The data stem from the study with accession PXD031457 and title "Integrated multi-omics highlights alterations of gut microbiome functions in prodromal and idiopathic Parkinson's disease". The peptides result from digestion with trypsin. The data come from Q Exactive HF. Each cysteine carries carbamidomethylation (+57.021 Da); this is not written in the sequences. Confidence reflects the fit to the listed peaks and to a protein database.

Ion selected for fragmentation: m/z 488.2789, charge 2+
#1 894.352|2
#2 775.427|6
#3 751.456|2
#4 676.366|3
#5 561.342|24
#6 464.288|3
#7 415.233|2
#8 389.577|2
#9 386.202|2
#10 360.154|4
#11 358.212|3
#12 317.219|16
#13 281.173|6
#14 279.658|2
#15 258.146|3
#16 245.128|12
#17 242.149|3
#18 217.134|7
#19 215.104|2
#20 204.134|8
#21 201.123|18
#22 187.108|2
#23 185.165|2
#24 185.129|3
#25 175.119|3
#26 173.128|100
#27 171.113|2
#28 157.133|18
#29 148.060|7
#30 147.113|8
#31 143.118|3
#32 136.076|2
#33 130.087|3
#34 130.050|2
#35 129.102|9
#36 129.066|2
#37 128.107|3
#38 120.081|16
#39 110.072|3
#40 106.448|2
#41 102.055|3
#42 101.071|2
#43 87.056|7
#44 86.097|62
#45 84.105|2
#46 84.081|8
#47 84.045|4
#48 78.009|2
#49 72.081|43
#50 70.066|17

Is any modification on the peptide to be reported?
No, nothing to report.

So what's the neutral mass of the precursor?
A neutral mass of 974.543 Da follows from (m/z − 1.00728) × 2.

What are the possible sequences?
TVVDPFIGK
Match confidence: very high

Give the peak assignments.
147.113 (y(1)) | 204.134 (y(2)) | 317.219 (y(3)) | 464.288 (y(4)) | 561.342 (y(5)) | 281.173 (y(5)++) | 676.366 (y(6)) | 775.427 (y(7)) | 201.123 (b(2)) | 129.102 (y(1)-H2O) | 130.087 (y(1)-NH3) | 187.108 (y(2)-NH3) | 173.128 (a(2)) | 143.118 (internal IG-CO) | 171.113 (internal IG) | 215.104 (internal VD) | 217.134 (internal PF-CO) | 245.128 (internal PF) | 358.212 (internal PFI) | 360.154 (internal DPF) | 415.233 (internal PFIG) | 70.066 (imm P) | 72.081 (imm V) | 84.081 (imm K-NH3) | 86.097 (imm L/I) | 120.081 (imm F)